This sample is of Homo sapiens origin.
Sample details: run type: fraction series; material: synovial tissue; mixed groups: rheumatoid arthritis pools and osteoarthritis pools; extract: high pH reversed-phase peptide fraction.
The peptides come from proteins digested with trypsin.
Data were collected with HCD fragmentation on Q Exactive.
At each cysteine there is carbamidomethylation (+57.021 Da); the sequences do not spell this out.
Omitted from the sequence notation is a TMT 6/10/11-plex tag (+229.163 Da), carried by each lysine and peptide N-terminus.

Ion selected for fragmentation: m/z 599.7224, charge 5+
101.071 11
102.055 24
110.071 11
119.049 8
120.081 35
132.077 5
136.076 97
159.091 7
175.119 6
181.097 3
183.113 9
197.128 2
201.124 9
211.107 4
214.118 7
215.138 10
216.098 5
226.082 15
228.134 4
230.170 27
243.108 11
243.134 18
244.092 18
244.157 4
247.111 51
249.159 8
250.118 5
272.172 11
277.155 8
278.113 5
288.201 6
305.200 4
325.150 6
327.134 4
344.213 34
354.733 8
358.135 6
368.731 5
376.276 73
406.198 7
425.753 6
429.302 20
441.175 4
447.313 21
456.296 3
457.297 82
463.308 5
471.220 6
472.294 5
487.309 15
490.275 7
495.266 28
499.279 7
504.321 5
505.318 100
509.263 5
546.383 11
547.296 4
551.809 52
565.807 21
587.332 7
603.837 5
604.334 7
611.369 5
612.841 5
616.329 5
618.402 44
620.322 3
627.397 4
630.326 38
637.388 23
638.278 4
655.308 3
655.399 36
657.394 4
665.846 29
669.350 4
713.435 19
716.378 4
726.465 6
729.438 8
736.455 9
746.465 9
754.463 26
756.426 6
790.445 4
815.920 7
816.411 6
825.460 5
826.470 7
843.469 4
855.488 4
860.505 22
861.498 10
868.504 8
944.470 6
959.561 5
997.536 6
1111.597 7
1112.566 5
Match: NIPTVNENLENYYLEVNQLEK, probability 99%
Formula: C128[13C]8H214N30[15N]2O43; Error: +0.2 ppm; Backbone bonds with an ion: 12 of 20; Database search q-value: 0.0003; Source protein: Lumican (LUM, P51884); Observed mass: 2993.576 Da; Residues whose order the peaks leave open: P3-T4, E7-N8, L9-E15
Fragment matches: 101.071 [imm Q], 102.055 [imm E], 136.076 [imm Y], 183.113 [internal TV-H2O], 201.124 [internal TV], 214.118 [internal VN], 215.138 [internal LE-CO], 216.098 [internal NE-CO], 226.082 [internal NE-H2O], 228.134 [internal NL], 230.170 [tag ion], 243.108 [internal NQ], 243.134 [internal LE], 244.092 [internal NE], 244.157 [y2-H2O++], 249.159 [internal YL-CO], 250.118 [internal NY-CO], 277.155 [internal YL], 278.113 [internal NY], 327.134 [internal YY], 344.213 [b1], 358.135 [internal NEN], 376.276 [y1], 406.198 [internal YLE], 429.302 [a2], 441.175 [internal NYY], 457.297 [b2], 471.220 [internal NENL], 487.309 [y2-H2O], 505.318 [y2], 618.402 [y3], 637.388 [b4-H2O], 655.308 [internal PTVNEN], 655.399 [b4], 729.438 [y4-NH3], 736.455 [b5-H2O], 746.465 [y4], 754.463 [b5], 843.469 [y5-NH3], 860.505 [y5], 868.504 [b6], 959.561 [y6], 1111.597 [b8], 1112.566 [y16-NH3++]